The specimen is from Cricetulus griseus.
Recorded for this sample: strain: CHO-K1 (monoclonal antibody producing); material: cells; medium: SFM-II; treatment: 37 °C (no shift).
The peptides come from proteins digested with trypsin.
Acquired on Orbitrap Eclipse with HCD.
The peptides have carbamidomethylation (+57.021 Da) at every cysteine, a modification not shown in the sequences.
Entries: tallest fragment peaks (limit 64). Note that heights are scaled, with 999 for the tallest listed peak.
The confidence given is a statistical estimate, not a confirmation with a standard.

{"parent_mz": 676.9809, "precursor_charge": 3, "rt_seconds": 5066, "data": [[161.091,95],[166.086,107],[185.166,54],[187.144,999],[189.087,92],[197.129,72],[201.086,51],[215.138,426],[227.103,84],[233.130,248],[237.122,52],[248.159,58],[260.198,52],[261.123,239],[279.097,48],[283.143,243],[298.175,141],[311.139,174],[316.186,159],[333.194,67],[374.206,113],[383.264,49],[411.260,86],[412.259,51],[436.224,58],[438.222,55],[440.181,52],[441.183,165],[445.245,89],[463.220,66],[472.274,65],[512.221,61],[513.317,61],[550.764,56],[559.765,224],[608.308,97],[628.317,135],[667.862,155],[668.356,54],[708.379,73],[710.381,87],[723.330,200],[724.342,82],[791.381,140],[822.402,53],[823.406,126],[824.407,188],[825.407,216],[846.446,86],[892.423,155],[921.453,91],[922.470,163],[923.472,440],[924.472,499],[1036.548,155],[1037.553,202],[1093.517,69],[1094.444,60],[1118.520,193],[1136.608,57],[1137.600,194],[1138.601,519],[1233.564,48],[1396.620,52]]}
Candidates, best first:
#1 STPYLAYDPETYTGHWK 0.90
PTMs: none; Monoisotopic mass: 2027.9265 Da; Matched intensity: 14%; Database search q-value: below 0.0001; From protein: tRNA (uracil-5-)-methyltransferase homolog A (Trmt2a, G3HEQ2); Protein positions: 299-315; Taxon: Cricetulus griseus; Order taken from the database: S1-T2, P3-A6, P9-E10, T13-H15, W16-K17
Interpreted peaks: {"161.091": "a2", "189.087": "b2", "333.194": "y2", "550.764": "y9-H2O(2+)", "559.765": "y9(2+)", "628.317": "y5", "791.381": "y6", "892.423": "y7", "1118.520": "y9", "1233.564": "y10", "1396.620": "y11"}